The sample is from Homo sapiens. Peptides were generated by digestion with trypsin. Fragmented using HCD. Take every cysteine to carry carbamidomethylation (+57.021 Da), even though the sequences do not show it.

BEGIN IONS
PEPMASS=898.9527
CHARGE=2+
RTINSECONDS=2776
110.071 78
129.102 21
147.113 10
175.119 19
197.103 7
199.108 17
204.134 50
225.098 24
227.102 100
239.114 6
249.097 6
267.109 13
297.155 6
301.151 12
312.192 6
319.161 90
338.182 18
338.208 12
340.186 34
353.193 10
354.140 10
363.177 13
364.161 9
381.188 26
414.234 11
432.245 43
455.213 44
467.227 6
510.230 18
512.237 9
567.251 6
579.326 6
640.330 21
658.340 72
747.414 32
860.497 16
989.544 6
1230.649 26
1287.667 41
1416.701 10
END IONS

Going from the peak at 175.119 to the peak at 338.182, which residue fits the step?
The spacing of 163.063 matches tyrosine (Y), whose residue mass is 163.063.

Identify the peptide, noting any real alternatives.
[Carbamyl]-LSHEGPGSELPAGALYR
Match confidence: confident

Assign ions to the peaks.
175.119 [y1 +R] | 338.182 [y2 +Y] | 579.326 [y5 +GAL] | 747.414 [y7 +PA] | 860.497 [y8 +L] | 989.544 [y9 +E] | 1230.649 [y12 +PGS] | 1287.667 [y13 +G] | 1416.701 [y14 +E] | 381.188 [b3 +[Carbamyl]-LSH] | 510.230 [b4 +E] | 567.251 [b5 +G] | 363.177 [b3-H2O] | 129.102 [a1] | 353.193 [a3] | 297.155 [int PAGA] | 340.186 [int ELP] | 354.140 [int SHE] | 110.071 [immonium H]

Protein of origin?
Dynactin subunit 1 (DCTN1, Q14203), residues 1134 to 1150.

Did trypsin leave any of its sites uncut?
None.

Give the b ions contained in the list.
b3, b4 and b5.

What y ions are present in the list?
y1, y2, y5, y7, y8, y9, y12, y13 and y14.